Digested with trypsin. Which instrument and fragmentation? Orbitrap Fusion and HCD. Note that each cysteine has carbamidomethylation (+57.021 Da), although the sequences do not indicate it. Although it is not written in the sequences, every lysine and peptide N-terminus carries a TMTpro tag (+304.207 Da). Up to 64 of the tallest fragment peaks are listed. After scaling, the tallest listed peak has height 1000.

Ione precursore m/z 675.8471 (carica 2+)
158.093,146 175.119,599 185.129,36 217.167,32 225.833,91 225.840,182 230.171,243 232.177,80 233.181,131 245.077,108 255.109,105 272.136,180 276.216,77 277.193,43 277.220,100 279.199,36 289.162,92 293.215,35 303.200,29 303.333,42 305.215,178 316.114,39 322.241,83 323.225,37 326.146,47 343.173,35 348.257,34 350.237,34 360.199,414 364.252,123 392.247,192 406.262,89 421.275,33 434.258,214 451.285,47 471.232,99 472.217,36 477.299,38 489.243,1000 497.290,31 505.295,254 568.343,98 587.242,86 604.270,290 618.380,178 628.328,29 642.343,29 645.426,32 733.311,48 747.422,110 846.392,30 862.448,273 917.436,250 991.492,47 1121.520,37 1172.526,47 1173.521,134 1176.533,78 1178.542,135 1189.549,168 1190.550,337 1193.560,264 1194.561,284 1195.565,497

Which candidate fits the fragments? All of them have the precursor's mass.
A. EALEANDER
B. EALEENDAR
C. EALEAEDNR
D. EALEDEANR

EALEDEANR, option D.

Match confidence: 0.99
Marked peaks: y1-17 (158.093); y1 (175.119); int(AL) (185.129); int(ED) (245.077); y2-17 (272.136); y2 (289.162); tag ion (305.215); int(DEA) (316.114); y3-17 (343.173); y3 (360.199); a1 (406.262); b1 (434.258); y4-18 (471.232); y4-17 (472.217); a2 (477.299); y4 (489.243); b2 (505.295); y5-17 (587.242); y5 (604.270); b3 (618.380); y6 (733.311); b4 (747.422); y7 (846.392); b5 (862.448); y8 (917.436); b6 (991.492)